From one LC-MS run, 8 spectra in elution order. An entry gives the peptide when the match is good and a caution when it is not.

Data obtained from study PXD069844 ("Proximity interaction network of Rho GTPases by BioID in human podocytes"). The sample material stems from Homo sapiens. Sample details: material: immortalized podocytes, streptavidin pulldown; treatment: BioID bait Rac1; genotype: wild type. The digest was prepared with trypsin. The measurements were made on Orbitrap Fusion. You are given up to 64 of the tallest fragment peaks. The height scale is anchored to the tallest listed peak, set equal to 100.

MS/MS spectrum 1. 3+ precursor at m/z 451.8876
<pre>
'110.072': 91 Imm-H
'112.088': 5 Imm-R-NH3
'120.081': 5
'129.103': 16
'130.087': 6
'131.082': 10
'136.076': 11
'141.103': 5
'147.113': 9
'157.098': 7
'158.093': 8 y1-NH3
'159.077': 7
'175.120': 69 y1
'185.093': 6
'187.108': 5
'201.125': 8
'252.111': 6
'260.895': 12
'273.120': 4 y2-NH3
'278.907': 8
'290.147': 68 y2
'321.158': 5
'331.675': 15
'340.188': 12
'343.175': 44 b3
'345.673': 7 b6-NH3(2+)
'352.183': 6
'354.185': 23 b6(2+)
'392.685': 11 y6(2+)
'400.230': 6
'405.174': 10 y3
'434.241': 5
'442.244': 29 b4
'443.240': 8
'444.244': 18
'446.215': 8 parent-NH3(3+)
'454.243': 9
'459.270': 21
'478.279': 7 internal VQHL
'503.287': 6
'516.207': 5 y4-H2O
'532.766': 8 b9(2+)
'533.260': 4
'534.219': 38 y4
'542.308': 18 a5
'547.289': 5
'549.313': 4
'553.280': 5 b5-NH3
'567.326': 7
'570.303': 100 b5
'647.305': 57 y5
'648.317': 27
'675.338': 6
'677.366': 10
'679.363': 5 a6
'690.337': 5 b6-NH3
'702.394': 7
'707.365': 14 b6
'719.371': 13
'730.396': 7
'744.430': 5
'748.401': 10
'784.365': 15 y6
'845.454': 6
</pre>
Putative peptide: RADVQHLEDDR
Chance of being right: 0.99
Alternatives: none close
Bonds covered: 8 of 10
Source protein: Centrosomal protein of 55 kDa (CEP55, Q53EZ4)

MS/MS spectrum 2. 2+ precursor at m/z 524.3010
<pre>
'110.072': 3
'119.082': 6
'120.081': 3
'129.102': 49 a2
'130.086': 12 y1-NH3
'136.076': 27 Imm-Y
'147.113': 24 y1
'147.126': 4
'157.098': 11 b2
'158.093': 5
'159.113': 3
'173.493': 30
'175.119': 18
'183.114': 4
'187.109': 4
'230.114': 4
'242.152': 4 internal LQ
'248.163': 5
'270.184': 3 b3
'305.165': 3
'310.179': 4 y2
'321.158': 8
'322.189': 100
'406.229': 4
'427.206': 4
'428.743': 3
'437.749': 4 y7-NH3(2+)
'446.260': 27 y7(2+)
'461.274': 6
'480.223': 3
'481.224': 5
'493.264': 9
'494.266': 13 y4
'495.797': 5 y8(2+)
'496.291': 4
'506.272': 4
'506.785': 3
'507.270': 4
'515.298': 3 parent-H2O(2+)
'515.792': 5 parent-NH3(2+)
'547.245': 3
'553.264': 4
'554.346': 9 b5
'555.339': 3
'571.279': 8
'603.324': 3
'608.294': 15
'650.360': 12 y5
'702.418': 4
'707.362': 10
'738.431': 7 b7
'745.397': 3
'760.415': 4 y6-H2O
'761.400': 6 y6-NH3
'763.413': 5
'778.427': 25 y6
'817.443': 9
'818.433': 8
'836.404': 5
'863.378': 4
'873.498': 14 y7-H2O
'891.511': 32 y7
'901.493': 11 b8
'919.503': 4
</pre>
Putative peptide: GVLQRPSYK
Chance of being right: 0.99
Alternatives: none close
Bonds covered: 7 of 8
Source protein: Segment polarity protein dishevelled homolog DVL-3 (DVL3, Q92997)

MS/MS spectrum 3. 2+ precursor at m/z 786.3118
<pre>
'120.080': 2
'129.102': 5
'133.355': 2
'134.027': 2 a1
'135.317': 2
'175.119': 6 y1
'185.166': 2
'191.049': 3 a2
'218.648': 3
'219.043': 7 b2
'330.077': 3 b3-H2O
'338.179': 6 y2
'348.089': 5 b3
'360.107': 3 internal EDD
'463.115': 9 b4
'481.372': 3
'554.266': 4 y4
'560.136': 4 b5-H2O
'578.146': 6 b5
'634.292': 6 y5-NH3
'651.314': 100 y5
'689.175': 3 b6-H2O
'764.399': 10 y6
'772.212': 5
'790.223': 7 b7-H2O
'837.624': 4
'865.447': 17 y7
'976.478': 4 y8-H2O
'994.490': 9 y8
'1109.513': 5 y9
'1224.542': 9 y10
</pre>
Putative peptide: C[+58.0055]GEDDETIPSEYR
Chance of being right: 0.99
Alternatives: none close
Bonds covered: 10 of 12
Source protein: Calpastatin (CAST, P20810)

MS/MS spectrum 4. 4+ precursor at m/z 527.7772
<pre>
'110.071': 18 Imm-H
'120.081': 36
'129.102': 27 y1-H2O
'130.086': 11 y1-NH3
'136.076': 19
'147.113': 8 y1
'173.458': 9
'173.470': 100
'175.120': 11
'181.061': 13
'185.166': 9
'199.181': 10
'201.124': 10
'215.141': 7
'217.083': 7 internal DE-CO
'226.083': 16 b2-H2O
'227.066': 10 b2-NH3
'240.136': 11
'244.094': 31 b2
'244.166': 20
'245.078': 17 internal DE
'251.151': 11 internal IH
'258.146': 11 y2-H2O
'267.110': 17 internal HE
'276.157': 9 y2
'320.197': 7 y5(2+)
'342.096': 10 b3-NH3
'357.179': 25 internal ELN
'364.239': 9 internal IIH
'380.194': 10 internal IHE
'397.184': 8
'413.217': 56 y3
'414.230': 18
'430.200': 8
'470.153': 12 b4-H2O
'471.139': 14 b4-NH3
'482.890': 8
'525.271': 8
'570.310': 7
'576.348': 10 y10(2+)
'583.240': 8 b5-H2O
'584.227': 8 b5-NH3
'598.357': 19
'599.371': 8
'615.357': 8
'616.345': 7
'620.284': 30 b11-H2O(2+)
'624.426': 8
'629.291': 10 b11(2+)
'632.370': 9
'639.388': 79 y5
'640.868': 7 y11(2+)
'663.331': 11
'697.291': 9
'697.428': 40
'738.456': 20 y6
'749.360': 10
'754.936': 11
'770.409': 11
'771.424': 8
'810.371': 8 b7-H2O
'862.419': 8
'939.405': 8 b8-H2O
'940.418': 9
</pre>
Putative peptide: QDDELNLEKGDIVIIHEK
Chance of being right: 0.99
Alternatives: none close
Bonds covered: 9 of 17
Source protein: Nostrin (NOSTRIN, Q8IVI9)

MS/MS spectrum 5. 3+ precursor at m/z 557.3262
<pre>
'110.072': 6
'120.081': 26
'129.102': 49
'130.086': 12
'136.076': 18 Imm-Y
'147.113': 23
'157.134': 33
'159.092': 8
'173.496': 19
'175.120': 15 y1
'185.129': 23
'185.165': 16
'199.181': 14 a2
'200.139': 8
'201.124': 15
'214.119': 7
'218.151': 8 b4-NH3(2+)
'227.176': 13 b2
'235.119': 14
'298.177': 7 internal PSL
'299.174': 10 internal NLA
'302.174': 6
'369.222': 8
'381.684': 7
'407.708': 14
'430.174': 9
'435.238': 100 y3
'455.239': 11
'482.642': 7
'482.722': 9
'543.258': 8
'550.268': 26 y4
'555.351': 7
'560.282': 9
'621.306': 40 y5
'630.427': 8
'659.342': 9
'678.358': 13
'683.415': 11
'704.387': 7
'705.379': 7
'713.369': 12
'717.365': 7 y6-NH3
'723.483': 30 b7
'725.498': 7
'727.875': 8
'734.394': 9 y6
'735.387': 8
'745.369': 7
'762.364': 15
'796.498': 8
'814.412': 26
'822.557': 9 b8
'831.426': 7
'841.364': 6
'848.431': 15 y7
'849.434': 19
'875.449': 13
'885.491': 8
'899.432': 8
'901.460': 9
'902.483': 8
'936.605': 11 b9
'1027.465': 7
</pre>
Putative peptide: LLKPSLAVNLADPYR
Chance of being right: 0.99
Alternatives: none close
Bonds covered: 8 of 14
Source protein: Transcription factor JunB (JUNB, P17275)

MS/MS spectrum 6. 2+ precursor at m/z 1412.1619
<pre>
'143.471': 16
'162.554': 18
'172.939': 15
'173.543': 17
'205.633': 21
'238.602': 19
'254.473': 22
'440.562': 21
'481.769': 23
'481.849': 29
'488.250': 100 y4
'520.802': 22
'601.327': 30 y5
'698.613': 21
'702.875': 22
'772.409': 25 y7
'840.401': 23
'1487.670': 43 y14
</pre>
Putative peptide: LLDLSDSTSVASFPSADETDGNLPESR
Chance of being right: 0.60
Alternatives: none close

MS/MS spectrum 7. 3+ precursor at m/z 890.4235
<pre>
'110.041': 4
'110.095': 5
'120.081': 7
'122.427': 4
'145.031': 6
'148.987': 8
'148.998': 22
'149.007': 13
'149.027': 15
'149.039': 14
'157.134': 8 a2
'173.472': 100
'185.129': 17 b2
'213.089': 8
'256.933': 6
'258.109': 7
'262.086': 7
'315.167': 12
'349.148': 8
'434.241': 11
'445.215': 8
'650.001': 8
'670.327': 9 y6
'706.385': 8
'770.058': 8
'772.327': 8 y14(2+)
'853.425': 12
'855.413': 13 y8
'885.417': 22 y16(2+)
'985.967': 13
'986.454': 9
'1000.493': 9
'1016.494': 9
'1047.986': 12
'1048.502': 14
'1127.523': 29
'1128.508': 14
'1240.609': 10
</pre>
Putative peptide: LAVEGMVAELINC[+58.0055]QADVNAVDDHGK
Chance of being right: 0.60
Alternatives: none close

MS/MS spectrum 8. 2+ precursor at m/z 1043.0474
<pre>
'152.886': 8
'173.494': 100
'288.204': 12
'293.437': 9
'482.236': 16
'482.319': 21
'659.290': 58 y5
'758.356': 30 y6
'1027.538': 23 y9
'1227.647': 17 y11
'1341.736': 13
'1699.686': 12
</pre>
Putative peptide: SSTLDIGALSLGLVVPC[+58.0055]PER
Chance of being right: 0.60
Alternatives: none close